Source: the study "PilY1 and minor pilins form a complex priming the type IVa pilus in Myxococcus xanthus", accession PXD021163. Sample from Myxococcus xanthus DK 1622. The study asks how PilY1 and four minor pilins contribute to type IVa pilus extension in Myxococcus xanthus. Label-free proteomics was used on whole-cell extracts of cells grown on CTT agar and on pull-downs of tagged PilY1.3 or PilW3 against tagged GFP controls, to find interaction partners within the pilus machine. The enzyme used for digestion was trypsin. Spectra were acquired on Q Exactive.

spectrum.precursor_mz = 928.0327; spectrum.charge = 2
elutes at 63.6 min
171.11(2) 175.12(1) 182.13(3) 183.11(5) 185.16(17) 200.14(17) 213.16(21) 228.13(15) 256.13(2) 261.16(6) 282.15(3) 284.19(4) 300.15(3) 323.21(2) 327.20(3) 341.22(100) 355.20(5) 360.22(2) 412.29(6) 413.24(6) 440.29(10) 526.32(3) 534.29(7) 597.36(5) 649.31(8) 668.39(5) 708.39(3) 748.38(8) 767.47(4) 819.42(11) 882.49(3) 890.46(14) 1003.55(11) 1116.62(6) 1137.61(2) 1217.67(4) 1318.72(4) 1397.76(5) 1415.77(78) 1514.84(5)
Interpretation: LVQVPTTLLAAVDSSVGGK, probability 0.99
Modified residues: none
Elemental formula: C82H143N21O27
Monoisotopic mass: 1854.0462 Da
Error: +2.5 ppm
Share of listed intensity explained: 92%
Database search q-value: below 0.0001
Source protein: 3-dehydroquinate synthase (MXAN_3521, Q1D6K8)
Taxon: Myxococcus xanthus
Neutral mass: 1854.051 Da
Peak annotations: 341.22 b3, 1415.77 y15, 213.16 b2, 200.14 internal VQ-CO, 185.16 a2, 228.13 internal VQ, 890.46 y10, 819.42 y9, 1003.55 y11, 440.29 b4, 748.38 y8, 649.31 y7, 534.29 y6, 412.29 a4, 413.24 internal PTTL, 1116.62 y12, 261.16 y3, 597.36 internal PTTLLA, 1514.84 y16, 1397.76 y15-H2O, 1318.72 y14, 1217.67 y13, 526.32 internal PTTLL, 327.20 internal VQV, 708.39 y15^2, 282.15 internal PTT-H2O, 300.15 internal PTT, 360.22 y4, 323.21 b3-H2O, 171.11 internal AV